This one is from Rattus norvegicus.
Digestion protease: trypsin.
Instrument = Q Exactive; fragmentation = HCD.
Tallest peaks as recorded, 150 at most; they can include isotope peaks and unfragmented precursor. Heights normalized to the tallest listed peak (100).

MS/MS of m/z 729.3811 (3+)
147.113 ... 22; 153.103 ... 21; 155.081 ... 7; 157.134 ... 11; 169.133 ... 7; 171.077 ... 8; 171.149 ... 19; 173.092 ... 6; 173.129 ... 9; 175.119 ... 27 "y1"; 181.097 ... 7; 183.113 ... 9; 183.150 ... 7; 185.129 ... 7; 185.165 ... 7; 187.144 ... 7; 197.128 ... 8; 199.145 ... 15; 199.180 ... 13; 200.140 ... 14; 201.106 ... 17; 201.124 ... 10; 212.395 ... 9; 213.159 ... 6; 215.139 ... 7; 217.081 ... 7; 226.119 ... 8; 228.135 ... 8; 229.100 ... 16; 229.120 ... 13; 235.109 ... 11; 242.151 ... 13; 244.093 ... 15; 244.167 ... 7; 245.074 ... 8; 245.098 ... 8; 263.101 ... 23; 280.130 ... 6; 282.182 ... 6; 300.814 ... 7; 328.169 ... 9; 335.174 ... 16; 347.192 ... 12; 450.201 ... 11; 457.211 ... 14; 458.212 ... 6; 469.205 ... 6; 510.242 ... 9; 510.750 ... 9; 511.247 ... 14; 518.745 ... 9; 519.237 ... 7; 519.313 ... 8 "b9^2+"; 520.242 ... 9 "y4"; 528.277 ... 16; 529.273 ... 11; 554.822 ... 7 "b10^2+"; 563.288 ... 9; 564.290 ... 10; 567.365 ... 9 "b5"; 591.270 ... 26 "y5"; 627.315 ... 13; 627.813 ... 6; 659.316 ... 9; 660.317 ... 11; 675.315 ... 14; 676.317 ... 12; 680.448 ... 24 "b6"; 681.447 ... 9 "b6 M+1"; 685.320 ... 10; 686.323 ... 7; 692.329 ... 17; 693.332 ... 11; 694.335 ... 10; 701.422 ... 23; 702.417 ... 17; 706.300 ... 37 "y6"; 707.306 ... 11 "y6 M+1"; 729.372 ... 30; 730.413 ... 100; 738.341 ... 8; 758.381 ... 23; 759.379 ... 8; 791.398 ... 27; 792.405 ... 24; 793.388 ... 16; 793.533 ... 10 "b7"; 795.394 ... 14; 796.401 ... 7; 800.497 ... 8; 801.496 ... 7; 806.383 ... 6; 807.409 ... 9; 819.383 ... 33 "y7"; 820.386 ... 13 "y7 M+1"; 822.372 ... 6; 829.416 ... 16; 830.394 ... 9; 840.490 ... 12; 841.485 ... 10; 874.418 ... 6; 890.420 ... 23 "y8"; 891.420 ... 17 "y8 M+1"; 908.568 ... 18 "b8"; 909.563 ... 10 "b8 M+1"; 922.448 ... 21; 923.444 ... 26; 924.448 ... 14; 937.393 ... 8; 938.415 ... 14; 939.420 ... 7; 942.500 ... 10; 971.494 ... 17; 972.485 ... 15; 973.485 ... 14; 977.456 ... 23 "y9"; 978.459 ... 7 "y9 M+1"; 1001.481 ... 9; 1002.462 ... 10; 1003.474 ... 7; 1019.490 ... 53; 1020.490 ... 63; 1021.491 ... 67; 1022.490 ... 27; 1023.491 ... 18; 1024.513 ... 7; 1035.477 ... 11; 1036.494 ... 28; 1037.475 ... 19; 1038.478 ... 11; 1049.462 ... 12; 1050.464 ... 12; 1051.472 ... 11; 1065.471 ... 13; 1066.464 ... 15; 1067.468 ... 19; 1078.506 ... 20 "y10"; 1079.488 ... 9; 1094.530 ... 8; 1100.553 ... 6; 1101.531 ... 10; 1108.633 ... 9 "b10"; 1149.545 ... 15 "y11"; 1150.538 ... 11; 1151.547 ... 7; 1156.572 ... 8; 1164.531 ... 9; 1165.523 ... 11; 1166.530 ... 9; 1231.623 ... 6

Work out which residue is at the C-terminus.
R = arginine.

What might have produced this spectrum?
RPTVLILDEATSALDAESER
Certainty: 99%

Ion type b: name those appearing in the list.
b5, b6, b7, b8, b9 and b10.

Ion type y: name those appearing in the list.
y1, y4, y5, y6, y7, y8, y9, y10 and y11.

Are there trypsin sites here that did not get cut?
No site was missed.